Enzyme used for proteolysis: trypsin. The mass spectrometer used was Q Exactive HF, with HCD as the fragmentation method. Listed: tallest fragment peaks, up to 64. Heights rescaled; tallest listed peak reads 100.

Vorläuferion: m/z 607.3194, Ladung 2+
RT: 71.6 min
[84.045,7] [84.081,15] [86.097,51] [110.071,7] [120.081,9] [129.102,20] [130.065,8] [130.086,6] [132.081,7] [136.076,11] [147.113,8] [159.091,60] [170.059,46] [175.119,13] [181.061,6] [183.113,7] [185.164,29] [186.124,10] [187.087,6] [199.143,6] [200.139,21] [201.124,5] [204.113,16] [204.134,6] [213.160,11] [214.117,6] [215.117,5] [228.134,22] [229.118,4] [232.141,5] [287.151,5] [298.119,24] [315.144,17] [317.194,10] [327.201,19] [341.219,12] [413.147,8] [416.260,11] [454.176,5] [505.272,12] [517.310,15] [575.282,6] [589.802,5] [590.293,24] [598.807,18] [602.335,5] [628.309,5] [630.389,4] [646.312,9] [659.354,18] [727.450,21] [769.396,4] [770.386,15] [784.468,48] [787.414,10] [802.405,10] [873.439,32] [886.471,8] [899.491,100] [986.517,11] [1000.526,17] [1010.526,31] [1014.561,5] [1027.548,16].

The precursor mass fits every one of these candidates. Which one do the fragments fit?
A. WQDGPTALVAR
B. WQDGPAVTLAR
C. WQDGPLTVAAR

The answer is C. Matched ions (b and y): 7 for A, 7 for B and 10 for C.

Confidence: almost certain
Assigned peaks: {"899.491": "y9", "159.091": "immonium W", "86.097": "immonium L/I", "784.468": "y8", "1010.526": "y10-NH3", "298.119": "b2-NH3", "727.450": "y7", "598.807": "precursor-NH3²⁺", "315.144": "b2", "1027.548": "y10", "517.310": "y5", "175.119": "y1", "505.272": "y10-H2O²⁺", "416.260": "y4", "317.194": "y3", "413.147": "b3-NH3", "183.113": "internal TV-H2O", "84.045": "immonium Q-NH3", "287.151": "a2", "201.124": "internal TV", "630.389": "y6"}